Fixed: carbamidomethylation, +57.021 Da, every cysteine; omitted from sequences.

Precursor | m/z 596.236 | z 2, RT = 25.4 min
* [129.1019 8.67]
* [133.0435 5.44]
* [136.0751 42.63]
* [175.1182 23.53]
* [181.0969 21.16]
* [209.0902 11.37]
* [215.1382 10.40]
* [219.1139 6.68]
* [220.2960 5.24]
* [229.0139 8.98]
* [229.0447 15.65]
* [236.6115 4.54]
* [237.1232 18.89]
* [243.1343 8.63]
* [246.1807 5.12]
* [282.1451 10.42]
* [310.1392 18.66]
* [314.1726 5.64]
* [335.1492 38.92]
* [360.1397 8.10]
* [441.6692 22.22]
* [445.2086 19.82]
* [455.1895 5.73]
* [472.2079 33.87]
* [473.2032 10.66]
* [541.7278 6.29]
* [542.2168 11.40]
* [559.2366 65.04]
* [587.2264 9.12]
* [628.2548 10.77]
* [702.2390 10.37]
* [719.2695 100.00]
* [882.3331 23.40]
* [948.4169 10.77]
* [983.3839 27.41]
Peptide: [Gln->pyro-Glu]-QPTYCSHCR
Match confidence: 0.99
Other contenders: none close
Chemical formula: C48H70N16O16S2
Theoretical neutral mass: 1190.4597 Da
Explained intensity: 80%
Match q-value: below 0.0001
Observed mass: 1190.457 Da
Order not shown by the fragments: Q1-P2
What each peak is:
- y1, 175.1182
- y2, 335.1492
- y3, 472.2079
- y4, 559.2366
- y5, 719.2695
- y5^2, 360.1397
- y6, 882.3331
- y6^2, 441.6692
- y7, 983.3839
- b2, 209.0902
- b3, 310.1392
- b4, 473.2032
- y4-17, 542.2168
- y5-17, 702.2390
- b4-18, 455.1895
- a2, 181.0969
- a3, 282.1451
- a4, 445.2086
- parent-18^2, 587.2264
- imm. C(cam), 133.0435
- imm. Y, 136.0751

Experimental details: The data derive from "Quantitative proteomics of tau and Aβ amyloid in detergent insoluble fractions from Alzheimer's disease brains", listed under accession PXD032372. The sample originates from Homo sapiens. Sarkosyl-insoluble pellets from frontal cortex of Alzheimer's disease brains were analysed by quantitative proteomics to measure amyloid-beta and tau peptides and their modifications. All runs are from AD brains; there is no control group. Conditions of this sample: material: frontal cortex; clinical group: Alzheimer's disease. Proteins were cut into peptides with trypsin. Instrument: Orbitrap Eclipse; fragmentation: HCD.